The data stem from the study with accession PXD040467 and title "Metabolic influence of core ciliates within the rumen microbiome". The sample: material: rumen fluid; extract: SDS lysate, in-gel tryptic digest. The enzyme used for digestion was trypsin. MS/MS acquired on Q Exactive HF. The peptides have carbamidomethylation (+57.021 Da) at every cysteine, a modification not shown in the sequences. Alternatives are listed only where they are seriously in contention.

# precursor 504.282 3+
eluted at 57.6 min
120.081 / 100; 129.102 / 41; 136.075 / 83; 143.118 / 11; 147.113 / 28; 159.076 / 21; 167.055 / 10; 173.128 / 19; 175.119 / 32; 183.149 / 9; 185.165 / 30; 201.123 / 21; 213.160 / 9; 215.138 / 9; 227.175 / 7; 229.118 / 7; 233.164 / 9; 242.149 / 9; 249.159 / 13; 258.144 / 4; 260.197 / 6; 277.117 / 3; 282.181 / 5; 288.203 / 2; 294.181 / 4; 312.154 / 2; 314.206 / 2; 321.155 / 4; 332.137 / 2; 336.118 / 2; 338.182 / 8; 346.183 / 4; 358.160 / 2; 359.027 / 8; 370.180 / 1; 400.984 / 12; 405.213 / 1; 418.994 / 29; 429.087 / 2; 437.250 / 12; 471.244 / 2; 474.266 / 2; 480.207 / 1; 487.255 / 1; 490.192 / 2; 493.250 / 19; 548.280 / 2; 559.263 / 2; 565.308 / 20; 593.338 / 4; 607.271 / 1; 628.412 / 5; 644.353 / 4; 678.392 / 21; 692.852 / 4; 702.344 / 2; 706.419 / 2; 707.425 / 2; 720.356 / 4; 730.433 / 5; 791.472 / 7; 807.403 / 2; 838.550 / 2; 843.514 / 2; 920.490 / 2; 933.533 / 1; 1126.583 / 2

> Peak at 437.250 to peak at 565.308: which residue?
The residue mass of glutamine (Q) is 128.059, which matches the gap of 128.058.

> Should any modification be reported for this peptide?
None to report.

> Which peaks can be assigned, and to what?
y1 +R = 175.119, y2 +Y = 338.182, y3 +V = 437.250, y4 +Q = 565.308, y5 +L = 678.392, y6 +I = 791.472, y9 +DGY = 1126.583, b2 +VI = 213.160, b3 +T = 314.206, b7 = 720.356, y2-NH3 = 321.155, y4-NH3 = 548.280, b7-H2O = 702.344, a2 = 185.165, int(DGY) = 336.118, Y immonium = 136.075

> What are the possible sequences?
VITADGYILQVYR, 99%

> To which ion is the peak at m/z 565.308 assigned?
It is y4 at m/z 565.308: the last 4 residues (QVYR), charge 1+.

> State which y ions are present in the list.
y1, y2, y3, y4, y5, y6 and y9.